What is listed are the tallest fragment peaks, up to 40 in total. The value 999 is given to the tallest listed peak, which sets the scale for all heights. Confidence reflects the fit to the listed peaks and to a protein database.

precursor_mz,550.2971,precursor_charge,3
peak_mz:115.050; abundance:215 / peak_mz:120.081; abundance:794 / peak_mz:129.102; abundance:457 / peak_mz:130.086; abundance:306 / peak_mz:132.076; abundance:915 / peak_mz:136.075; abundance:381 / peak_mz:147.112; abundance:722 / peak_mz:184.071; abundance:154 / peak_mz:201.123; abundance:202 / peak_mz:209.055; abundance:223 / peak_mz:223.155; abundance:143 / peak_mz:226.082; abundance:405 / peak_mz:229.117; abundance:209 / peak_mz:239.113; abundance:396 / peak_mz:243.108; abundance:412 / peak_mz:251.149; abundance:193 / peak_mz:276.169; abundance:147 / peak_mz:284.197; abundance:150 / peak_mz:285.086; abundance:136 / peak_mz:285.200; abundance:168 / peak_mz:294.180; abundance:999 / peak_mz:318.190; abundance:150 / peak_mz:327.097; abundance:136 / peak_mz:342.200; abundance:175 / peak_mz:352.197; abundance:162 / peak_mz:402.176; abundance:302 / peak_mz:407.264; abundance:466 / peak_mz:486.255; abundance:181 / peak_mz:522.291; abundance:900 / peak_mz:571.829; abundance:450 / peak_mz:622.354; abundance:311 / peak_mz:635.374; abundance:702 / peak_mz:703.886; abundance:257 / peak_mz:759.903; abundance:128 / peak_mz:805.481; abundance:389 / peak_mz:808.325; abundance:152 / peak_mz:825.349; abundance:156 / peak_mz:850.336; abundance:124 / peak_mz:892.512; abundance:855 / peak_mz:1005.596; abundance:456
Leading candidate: NQYTHLSGLLDIFK [99%]
Mods: none; Molecular formula: C76H117N19O22; Protein match: Rab3 GTPase-activating protein catalytic subunit (RAB3GAP1, Q15042); Position in protein: 200-213
Annotated peaks: 147.112 y1 +K, 294.180 y2 +F, 407.264 y3 +I, 522.291 y4 +D, 635.374 y5 +L, 318.190 y5(2+), 805.481 y7 +GL, 892.512 y8 +S, 1005.596 y9 +L, 571.829 y10(2+) +H, 622.354 y11(2+) +T, 703.886 y12(2+) +Y, 243.108 b2 +NQ, 129.102 y1-H2O, 130.086 y1-NH3, 276.169 y2-H2O, 226.082 b2-NH3, 201.123 int LS, 223.155 int HL-CO, 229.117 int LD, 239.113 int TH, 251.149 int HL, 284.197 int GLL, 342.200 int LLD, 352.197 int THL, 402.176 int YTH, 120.081 immonium F, 136.075 immonium Y

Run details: The specimen is from Homo sapiens. Sample conditions: strain: HCA2-hTert; material: primary fibroblasts; genotype: ATG7 knockout; treatment: heavy SILAC labeling (13C6 Arg, 13C6 Lys); time: 2 days of labeling; medium: SILAC MEM with 15% dialyzed FBS; setting: confluent quiescent culture. The technique used to fragment the peptides was HCD.